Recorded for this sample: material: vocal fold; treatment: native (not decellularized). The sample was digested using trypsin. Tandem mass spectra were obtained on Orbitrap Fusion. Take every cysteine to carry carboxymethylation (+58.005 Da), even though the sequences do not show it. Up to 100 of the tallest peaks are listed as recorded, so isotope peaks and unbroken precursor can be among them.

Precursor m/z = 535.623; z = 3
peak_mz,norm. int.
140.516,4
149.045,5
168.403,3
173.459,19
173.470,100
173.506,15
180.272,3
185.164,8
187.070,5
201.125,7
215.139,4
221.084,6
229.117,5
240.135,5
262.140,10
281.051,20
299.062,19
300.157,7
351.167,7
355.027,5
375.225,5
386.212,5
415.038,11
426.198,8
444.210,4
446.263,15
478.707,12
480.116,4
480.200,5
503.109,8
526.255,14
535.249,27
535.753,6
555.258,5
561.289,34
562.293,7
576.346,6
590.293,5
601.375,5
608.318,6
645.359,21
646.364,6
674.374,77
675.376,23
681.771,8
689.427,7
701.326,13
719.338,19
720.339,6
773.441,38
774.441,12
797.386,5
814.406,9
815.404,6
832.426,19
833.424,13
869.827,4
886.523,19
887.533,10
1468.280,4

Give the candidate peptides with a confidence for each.
EKGEFQLVLDALDK (prob. 0.99)

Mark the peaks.
187.070: int. GE, 201.125: int. LD-CO, 229.117: int. LD, 240.135: b2-H2O, 262.140: y2, 300.157: int. LDA, 351.167: b6-H2O++, 375.225: y3, 426.198: b4-H2O, 444.210: b4, 446.263: y4, 561.289: y5, 562.293: y5 13C, 674.374: y6, 675.376: y6 13C, 701.326: b6-H2O, 719.338: b6, 720.339: b6 13C, 773.441: y7, 774.441: y7 13C, 814.406: b7-H2O, 815.404: b7-H2O 13C, 832.426: b7, 833.424: b7 13C, 886.523: y8, 887.533: y8 13C

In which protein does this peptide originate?
Carbonic anhydrase 3 (CA3, Q5S1S4), residues 152 to 165 (not unique: other genes encoding it, 7).

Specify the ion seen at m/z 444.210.
Ion b4 is the peak at m/z 444.210: the first 4 residues (EKGE), charge 1+.